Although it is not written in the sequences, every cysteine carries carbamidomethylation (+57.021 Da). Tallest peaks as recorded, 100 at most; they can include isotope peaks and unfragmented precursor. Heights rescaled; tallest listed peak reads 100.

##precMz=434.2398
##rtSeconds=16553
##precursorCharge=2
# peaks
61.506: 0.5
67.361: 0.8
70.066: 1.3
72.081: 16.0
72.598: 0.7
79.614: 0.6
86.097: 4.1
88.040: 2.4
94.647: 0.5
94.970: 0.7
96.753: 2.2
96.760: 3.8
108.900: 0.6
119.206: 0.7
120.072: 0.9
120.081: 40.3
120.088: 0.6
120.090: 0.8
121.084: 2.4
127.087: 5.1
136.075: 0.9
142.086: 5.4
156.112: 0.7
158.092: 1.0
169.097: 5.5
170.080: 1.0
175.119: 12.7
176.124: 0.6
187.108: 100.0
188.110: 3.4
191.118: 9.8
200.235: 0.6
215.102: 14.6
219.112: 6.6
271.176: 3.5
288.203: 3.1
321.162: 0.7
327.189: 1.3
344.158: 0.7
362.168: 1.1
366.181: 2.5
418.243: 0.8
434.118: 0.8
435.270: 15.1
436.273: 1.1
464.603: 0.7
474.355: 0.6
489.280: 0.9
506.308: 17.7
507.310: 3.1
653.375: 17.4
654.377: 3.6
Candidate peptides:
* DVFAFLR: fairly confident
PTMs: none
Molecular formula: C42H62N10O10
Theoretical neutral mass: 866.4650 Da
Matched intensity: 84%
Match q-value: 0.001
Protein match: Glycosyl hydrolase family 13 catalytic domain-containing protein (TRIADDRAFT_52838, B3RKN9)
Protein positions: 560-566
Observed mass: 866.465 Da
Annotation:
72.081,imm(V)
86.097,imm(L/I)
88.040,a(1)
120.081,imm(F)
121.084,imm(F) isotope
158.092,y(1)-NH3
175.119,y(1)
176.124,y(1) isotope
187.108,a(2)
188.110,a(2) isotope
191.118,int(FA-CO)
215.102,b(2)
219.112,int(FA)
271.176,y(2)-NH3
288.203,y(2)
327.189,y(5)++
344.158,b(3)-H2O
362.168,b(3)
366.181,int(FAF)
418.243,y(3)-NH3
489.280,y(4)-NH3
506.308,y(4)
507.310,y(4) isotope
653.375,y(5)
654.377,y(5) isotope

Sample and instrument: organism=Trichoplax sp. H2. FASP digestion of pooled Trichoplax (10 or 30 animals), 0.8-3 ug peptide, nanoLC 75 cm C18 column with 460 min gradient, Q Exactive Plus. Sample details: material: whole animals. Enzymatic digestion was performed using trypsin. Fragmentation: HCD.